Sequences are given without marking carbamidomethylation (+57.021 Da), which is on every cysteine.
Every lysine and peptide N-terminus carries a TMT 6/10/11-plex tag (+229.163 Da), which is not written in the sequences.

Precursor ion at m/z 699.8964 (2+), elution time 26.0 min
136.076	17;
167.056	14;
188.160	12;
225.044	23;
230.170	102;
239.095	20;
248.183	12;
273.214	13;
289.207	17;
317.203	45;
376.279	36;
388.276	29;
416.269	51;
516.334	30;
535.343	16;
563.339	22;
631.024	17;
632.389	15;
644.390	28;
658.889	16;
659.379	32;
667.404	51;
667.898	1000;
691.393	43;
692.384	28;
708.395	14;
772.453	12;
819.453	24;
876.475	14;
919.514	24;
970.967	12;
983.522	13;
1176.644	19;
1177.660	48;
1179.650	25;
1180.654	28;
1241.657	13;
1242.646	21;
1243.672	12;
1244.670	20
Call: SVFQQGM[Oxidation]K
P(correct): 99%
Calculated mass: 1397.7743 Da
Error: +2.8 ppm
Matched intensity: 76%
Cleavage: one end was not made by the enzyme
Order not shown by the fragments: none
Fragment annotation:
- prec-CH4SO++, 667.90
- tag ion, 230.17
- b2, 416.27
- b1, 317.20
- b4, 691.39
- y1, 376.28
- y3-CH4SO, 516.33
- a2, 388.28
- y4-CH4SO, 644.39
- y6-CH4SO, 919.51
- b5, 819.45
- b3, 563.34
- a1, 289.21
- a3, 535.34
- b6, 876.48
- y4, 708.40
- y6, 983.52
- y5-CH4SO, 772.45

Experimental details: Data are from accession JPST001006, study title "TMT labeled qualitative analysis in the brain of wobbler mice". The sample under study is from Mus musculus. Proteolysis: trypsin. Which instrument? Q Exactive.